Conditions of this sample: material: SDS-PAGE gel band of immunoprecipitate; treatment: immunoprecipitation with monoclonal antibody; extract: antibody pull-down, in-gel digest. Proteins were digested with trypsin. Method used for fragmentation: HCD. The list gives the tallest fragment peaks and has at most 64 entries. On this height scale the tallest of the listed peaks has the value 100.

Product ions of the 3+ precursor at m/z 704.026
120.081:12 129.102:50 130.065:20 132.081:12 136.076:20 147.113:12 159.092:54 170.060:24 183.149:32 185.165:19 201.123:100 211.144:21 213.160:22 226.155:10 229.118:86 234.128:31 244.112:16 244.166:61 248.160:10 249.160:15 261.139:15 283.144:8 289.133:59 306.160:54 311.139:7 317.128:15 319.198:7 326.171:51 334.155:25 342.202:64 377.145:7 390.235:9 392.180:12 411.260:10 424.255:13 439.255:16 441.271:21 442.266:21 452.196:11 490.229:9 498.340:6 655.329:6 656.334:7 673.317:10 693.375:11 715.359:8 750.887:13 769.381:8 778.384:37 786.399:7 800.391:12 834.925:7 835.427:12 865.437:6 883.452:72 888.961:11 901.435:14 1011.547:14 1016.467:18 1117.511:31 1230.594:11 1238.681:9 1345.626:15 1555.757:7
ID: WFYIDFGGLKPAGSEPTPK
Est. probability: 99%
Runners-up: none
Formula: C102H144N22O27; Calculated mass: 2109.0571 Da; Share of listed intensity explained: 35%; Bonds covered: 11 of 18; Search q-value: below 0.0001; Source protein: Electrogenic aspartate/glutamate antiporter SLC25A12, mitochondrial (SLC25A12, O75746); Location: 604-622; Taxon: Homo sapiens; Measured neutral mass: 2109.056 Da; Residues whose order the peaks leave open: W1-F2, Y3-I4, G7-L9, G13-E15, P16-T17
Matched peaks:
883.45  y9
244.17  y2
306.16  a2
159.09  imm(W)
129.10  y1-H2O
334.16  b2
442.27  y4
136.08  imm(Y)
1011.55  y10
750.89  y15++
424.26  y4-H2O
147.11  y1
392.18  YID internal
120.08  imm(F)
693.38  y14++
888.96  y17++
226.16  y2-H2O
1238.68  y13
715.36  y7
786.40  y8
377.15  DFGG internal
865.44  y9-H2O